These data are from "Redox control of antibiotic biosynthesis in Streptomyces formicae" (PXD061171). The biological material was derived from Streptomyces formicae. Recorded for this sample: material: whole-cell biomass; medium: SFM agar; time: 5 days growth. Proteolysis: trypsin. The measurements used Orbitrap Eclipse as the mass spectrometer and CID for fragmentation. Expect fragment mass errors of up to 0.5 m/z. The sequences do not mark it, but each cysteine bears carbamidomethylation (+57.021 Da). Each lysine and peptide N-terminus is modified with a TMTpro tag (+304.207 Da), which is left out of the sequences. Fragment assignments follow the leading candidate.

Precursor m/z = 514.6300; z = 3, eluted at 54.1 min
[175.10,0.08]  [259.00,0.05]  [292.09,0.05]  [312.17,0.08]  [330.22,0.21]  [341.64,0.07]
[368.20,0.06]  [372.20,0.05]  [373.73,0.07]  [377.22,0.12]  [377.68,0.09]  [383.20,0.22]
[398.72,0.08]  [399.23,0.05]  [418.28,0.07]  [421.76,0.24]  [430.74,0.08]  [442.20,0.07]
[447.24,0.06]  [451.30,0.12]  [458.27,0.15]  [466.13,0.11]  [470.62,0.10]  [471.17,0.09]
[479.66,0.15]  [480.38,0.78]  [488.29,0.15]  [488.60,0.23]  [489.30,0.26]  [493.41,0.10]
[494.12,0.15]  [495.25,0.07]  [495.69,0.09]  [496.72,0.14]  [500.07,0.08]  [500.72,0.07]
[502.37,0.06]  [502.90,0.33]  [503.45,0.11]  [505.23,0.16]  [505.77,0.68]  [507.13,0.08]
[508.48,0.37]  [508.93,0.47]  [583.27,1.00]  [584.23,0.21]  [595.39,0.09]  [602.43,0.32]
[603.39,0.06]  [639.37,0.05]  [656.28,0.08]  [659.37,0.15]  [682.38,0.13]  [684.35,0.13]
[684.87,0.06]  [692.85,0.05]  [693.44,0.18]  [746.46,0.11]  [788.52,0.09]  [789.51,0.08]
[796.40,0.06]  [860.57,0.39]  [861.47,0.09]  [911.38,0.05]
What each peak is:
- 175.10: y1
- 292.09: y5++
- 312.17: y2
- 341.64: y6++
- 383.20: y3
- 398.72: y7++
- 418.28: b1
- 421.76: b6-H2O++
- 430.74: b6++
- 442.20: y8++
- 470.62: y9++
- 480.38: b7++
- 489.30: b2
- 508.93: p-H2O+++
- 583.27: y5
- 584.23: y5 isotope
- 602.43: b3
- 603.39: b3 isotope
- 659.37: b4
- 682.38: y6
- 684.35: b11++
- 746.46: b5
- 796.40: y7
- 860.57: b6
- 861.47: b6 isotope
Peptide call: IAIGSNVAEAHR [confident, 99%]
Molecular formula: C60[13C]7H113N19[15N]2O20 | Mass error: +2.3 ppm | Intensity explained: 51% | Cleavages seen: 10 of 11 | From protein: Bifunctional purine biosynthesis protein PurH (purH, A0A291QEP5)